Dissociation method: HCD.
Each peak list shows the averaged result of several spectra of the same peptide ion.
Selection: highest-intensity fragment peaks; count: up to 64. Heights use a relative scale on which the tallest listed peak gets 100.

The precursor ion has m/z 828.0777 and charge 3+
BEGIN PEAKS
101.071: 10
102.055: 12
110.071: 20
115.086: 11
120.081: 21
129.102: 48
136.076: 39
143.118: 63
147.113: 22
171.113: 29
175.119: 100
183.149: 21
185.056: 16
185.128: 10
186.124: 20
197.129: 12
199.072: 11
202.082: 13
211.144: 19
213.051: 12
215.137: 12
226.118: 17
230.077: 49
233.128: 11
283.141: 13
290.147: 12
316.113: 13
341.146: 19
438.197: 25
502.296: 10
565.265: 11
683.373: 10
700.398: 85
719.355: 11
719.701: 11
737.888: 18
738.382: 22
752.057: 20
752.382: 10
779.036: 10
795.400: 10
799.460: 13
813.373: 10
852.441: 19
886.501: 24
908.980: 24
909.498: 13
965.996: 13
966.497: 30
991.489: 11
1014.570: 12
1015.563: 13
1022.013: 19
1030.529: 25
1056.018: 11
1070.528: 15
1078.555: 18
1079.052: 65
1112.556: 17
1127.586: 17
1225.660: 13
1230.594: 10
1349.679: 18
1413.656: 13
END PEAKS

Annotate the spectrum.
101.071 Imm-Q | 175.119 y1 | 202.082 a2 | 213.051 b2-NH3 | 230.077 b2 | 290.147 y2 | 502.296 y4 | 683.373 y6-NH3 | 700.398 y6 | 799.460 y7 | 886.501 y8 | 965.996 y17^2 | 966.497 y17^2 iso1 | 1014.570 y9 | 1015.563 y9 iso1 | 1078.555 y19^2 | 1225.660 y11

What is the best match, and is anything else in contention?
DNPPQDLIDLNPNQSVPTLVDR with a sodium ion in place of a proton (+21.982 Da) (unlocalised) (very strong)

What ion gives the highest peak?
Assignment for m/z 175.119: y1, i.e. the last residue (R), charge 1+.